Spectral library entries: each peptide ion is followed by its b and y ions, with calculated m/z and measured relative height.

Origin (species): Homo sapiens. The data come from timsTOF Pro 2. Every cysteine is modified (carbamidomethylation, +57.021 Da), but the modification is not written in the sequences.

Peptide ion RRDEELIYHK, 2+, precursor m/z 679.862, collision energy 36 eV
* 284.172   7837 <y2>
* 313.210   7705 <b2>
* 428.236   10000 <b3>
* 447.235   7295 <y3>
* 557.279   5947 <b4>
* 560.319   8784 <y4>
* 673.403   4460 <y5>
* 686.322   6890 <b5>
* 799.406   1757 <b6>
* 802.446   5947 <y6>
* 912.490   1621 <b7>
* 931.488   5405 <y7>
* 1046.515   1621 <y8>
* 1075.553   1621 <b8>
* 1202.616   6890 <y9>

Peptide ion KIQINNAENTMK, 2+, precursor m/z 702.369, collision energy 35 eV
* 278.153   1688 <y2>
* 370.245   1428 <b3>
* 483.329   10000 <b4>
* 493.244   1299 <y4>
* 597.372   2727 <b5>
* 622.286   6104 <y5>
* 693.324   4805 <y6>
* 711.415   7661 <b6>
* 807.367   1948 <y7>
* 911.495   5586 <b8>
* 921.409   6494 <y8>
* 1025.537   2856 <b9>
* 1034.494   1688 <y9>
* 1126.585   2986 <b10>
* 1162.552   3506 <y10>

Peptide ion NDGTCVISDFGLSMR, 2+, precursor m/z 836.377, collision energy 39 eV
* 230.077   5845 <b2>
* 287.099   4607 <b3>
* 306.159   3259 <y2>
* 388.146   6294 <b4>
* 393.191   4158 <y3>
* 506.276   6406 <y4>
* 548.177   2698 <b5>
* 563.297   10000 <y5>
* 647.245   6631 <b6>
* 710.365   4719 <y6>
* 760.329   1124 <b7>
* 825.392   1236 <y7>
* 847.361   4045 <b8>
* 912.424   7080 <y8>
* 1025.508   8315 <y9>
* 1124.577   4944 <y10>
* 1166.478   6294 <b11>
* 1284.608   1349 <y11>
* 1442.677   1236 <y13>

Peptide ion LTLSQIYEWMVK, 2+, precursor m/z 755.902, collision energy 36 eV
* 377.222   7002 <y3>
* 415.255   8716 <b4>
* 543.314   6855 <b5>
* 563.301   8569 <y4>
* 656.398   8716 <b6>
* 692.344   3428 <y5>
* 855.407   6001 <y6>
* 968.491   10000 <y7>
* 1096.550   3286 <y8>
* 1183.582   7715 <y9>
* 1296.666   3142 <y10>
* 1397.713   1571 <y11>

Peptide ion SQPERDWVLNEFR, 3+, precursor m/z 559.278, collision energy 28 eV
* 322.187   2976 <y2>
* 339.682   5952 <y5^2>
* 451.230   6528 <y3>
* 482.256   1984 <y7^2>
* 565.273   5205 <y4>
* 617.820   3967 <y9^2>
* 678.357   3306 <y5>
* 682.341   3306 <y10^2>
* 713.321   2396 <b6>
* 730.868   10000 <y11^2>
* 777.425   4050 <y6>
* 899.401   1240 <b7>
* 963.505   3884 <y7>

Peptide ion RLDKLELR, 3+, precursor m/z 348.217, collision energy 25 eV
* 270.192   3521 <b2>
* 288.203   10000 <y2>
* 385.219   3381 <b3>
* 417.246   6899 <y3>
* 530.330   9014 <y4>

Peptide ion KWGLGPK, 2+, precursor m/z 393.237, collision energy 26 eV
* 244.166   4868 <y2>
* 301.187   2487 <y3>
* 372.203   3809 <b3>
* 414.271   2593 <y4>
* 471.293   10000 <y5>
* 542.309   1958 <b5>
* 639.361   2487 <b6>
* 657.372   7144 <y6>

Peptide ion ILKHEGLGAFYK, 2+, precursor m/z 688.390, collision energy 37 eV
* 310.176   9683 <y2>
* 457.245   5396 <y3>
* 492.329   6348 <b4>
* 585.303   10000 <y5>
* 621.372   8730 <b5>
* 755.409   7617 <y7>
* 884.451   1904 <y8>
* 1021.510   4919 <y9>
* 1066.604   4919 <b10>
* 1149.605   2063 <y10>

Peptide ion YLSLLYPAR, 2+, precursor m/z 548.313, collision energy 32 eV
* 277.155   1310 <b2>
* 343.209   6309 <y3>
* 364.187   5239 <b3>
* 506.272   2620 <y4>
* 619.356   8569 <y5>
* 732.440   10000 <y6>
* 819.472   6431 <y7>
* 932.556   1310 <y8>